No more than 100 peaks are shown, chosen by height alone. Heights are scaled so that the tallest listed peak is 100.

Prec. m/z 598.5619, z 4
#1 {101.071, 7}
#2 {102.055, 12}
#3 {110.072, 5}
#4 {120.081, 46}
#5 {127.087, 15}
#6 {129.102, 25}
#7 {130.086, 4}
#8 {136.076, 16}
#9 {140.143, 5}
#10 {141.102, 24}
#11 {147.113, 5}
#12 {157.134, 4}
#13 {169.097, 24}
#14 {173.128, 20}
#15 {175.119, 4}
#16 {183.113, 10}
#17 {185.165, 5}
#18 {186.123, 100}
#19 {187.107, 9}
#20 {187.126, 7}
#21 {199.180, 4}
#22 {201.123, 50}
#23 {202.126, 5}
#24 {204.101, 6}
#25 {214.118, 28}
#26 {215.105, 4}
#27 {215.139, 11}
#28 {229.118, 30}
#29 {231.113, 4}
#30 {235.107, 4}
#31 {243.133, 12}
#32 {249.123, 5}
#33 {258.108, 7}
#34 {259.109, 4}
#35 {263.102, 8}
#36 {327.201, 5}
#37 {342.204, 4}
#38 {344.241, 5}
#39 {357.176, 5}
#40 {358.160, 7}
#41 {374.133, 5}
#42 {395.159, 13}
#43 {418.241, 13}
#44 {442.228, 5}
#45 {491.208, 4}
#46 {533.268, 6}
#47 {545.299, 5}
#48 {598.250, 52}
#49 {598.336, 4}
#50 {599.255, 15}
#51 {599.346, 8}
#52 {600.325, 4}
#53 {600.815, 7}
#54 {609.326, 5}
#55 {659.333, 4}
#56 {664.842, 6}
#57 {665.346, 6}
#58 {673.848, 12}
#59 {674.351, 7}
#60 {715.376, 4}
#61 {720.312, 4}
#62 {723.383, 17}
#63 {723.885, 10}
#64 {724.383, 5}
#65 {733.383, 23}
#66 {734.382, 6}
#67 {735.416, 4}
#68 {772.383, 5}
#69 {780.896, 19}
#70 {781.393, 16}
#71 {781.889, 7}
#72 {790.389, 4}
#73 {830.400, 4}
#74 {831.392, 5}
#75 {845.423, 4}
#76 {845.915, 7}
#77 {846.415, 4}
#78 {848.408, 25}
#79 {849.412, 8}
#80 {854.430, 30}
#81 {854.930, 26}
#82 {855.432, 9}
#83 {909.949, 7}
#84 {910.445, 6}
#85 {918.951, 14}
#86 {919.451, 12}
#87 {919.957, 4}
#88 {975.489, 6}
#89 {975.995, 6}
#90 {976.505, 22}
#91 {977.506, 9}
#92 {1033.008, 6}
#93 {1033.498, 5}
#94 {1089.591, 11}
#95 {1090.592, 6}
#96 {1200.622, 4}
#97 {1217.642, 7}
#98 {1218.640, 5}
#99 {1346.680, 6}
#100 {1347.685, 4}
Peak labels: 101.071 imm. Q | 102.055 imm. E | 120.081 imm. F | 129.102 y1-H2O | 130.086 y1-NH3 | 147.113 y1 | 173.128 internal SI-CO | 183.113 internal SI-H2O | 186.123 a2 | 187.126 a2 isotope | 201.123 internal SI | 202.126 internal SI isotope | 214.118 b2 | 215.139 internal LE-CO | 229.118 internal LD | 235.107 internal FD-CO | 243.133 internal LE | 258.108 internal EQ | 263.102 internal FD | 327.201 b3 | 342.204 internal LDL | 357.176 internal VEQ | 358.160 internal DLE | 418.241 y3 | 442.228 b4 | 533.268 y4 | 545.299 y9++ | 600.325 y10-H2O++ | 600.815 y10-NH3++ | 609.326 y10++ | 664.842 y11-H2O++ | 665.346 y11-H2O++ isotope | 673.848 y11++ | 674.351 y11++ isotope | 715.376 y6-H2O | 723.383 y12++ | 723.885 y12++ isotope | 724.383 y12++ 2nd isotope | 733.383 y6 | 734.382 y6 isotope | 772.383 y13-NH3++ | 780.896 y13++ | 781.393 y13++ isotope | 781.889 y13++ 2nd isotope | 830.400 y7-H2O | 845.423 y14-H2O++ | 845.915 y14-NH3++ | 846.415 y14-NH3++ isotope | 848.408 y7 | 849.412 y7 isotope | 854.430 y14++ | 854.930 y14++ isotope | 855.432 y14++ 2nd isotope | 909.949 y15-H2O++ | 910.445 y15-H2O++ isotope | 918.951 y15++ | 919.451 y15++ isotope | 919.957 y15++ 2nd isotope | 975.489 y16++ | 975.995 y16++ isotope | 976.505 y8 | 977.506 y8 isotope | 1033.008 y17++ | 1089.591 y9 | 1090.592 y9 isotope | 1200.622 y10-NH3 | 1217.642 y10 | 1218.640 y10 isotope | 1346.680 y11 | 1347.685 y11 isotope
Best match: NVLDLEFDVEQLKDSIDRDK - 90%
Mods: none
Calculated monoisotopic mass: 2390.1965 Da
Cleavages seen: 16 of 19
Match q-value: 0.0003
Protein's organism: Sus scrofa
Order not fixed by the main ion series: N1-V2, S15-I16, R18-D19

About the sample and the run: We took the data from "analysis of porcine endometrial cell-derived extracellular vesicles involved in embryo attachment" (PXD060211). Sample species: Sus scrofa domesticus. Sample conditions: strain: primary endometrial cells; material: extracellular vesicles from cell culture medium; medium: DMEM without fetal bovine serum. The proteins had been digested by trypsin. The spectra were recorded on Q Exactive.